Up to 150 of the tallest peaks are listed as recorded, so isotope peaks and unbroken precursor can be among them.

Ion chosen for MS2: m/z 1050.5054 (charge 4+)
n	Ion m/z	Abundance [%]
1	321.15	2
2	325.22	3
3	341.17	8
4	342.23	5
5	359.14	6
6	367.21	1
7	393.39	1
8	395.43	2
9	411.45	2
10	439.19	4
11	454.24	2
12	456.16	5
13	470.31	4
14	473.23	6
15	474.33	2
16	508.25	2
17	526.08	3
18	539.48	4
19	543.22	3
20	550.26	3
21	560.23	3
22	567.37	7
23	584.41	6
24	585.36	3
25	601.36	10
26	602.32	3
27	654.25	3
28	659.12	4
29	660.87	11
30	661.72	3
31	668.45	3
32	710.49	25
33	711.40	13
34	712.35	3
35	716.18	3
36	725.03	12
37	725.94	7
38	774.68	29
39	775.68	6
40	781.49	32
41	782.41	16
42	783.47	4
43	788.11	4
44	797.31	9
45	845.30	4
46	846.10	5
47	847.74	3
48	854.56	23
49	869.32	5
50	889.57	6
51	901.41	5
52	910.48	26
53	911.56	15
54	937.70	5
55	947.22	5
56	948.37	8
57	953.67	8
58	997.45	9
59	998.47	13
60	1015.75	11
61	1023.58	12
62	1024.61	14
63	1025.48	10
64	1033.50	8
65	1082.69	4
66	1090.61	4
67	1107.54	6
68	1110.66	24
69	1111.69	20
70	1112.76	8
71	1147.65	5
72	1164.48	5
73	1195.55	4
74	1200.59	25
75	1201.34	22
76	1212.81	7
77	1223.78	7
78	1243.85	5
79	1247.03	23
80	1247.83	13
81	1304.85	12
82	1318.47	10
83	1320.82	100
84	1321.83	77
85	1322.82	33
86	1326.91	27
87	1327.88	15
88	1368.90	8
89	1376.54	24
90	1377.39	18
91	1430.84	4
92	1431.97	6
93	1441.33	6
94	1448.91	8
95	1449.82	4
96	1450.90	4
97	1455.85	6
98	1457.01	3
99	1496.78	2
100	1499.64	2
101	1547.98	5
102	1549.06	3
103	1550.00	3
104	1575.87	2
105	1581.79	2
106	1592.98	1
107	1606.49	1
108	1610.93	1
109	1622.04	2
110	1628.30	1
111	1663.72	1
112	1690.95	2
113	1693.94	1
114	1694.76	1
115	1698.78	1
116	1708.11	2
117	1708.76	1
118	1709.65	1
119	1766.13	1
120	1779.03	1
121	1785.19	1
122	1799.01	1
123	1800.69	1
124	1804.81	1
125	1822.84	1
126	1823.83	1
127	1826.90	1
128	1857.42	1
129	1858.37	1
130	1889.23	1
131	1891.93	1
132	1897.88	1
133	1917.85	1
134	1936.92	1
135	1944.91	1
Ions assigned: 359.14 b3, 473.23 b4, 474.33 b4 iso1, 584.41 b5-NH3, 601.36 b5, 602.32 b5 iso1, 660.87 b18 3+ or y11 2+, 710.49 y5, 711.40 y5 iso1, 725.03 y12 2+, 774.68 y13 2+, 781.49 y6, 782.41 y6 iso1, 797.31 b14 2+, 854.56 b15 2+, 910.48 y7, 911.56 y7 iso1, 953.67 y16 2+ or y25 3+, 1015.75 y27 3+, 1023.58 y8, 1090.61 b20 2+, 1110.66 y9, 1111.69 y9 iso1, 1147.65 b21 2+, 1200.59 y32 3+, 1212.81 b11, 1223.78 y10, 1247.03 y22 2+, 1320.82 y11, 1321.83 y11 iso1, 1326.91 b24 2+, 1376.54 b25 2+, 1430.84 y12-H2O, 1448.91 y12, 1449.82 y12 iso1, 1455.85 b13, 1457.01 b13 iso1, 1547.98 y13, 1549.06 y13 iso1, 1575.87 b14-NH3
Best hit: NPFNKPNIETGENHN(deam)GQSISNENDVKPISIEAPQFYR
Certainty: about even
Other contenders: NPFNKPNIETGEN(deam)HNGQSISNENDVKPISIEAPQFYR (less likely); NPFNKPN(deam)IETGENHNGQSISNENDVKPISIEAPQFYR (less likely); NPFN(deam)KPNIETGENHNGQSISNENDVKPISIEAPQFYR (less likely)
The doubt is over which residue is modified.
Neutral mass: 4197.992 Da

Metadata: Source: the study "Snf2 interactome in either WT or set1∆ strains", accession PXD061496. Species sampled: Saccharomyces cerevisiae. Protein cleavage by trypsin. Instrument used: Orbitrap Fusion. Expect fragment mass errors of up to 0.5 m/z.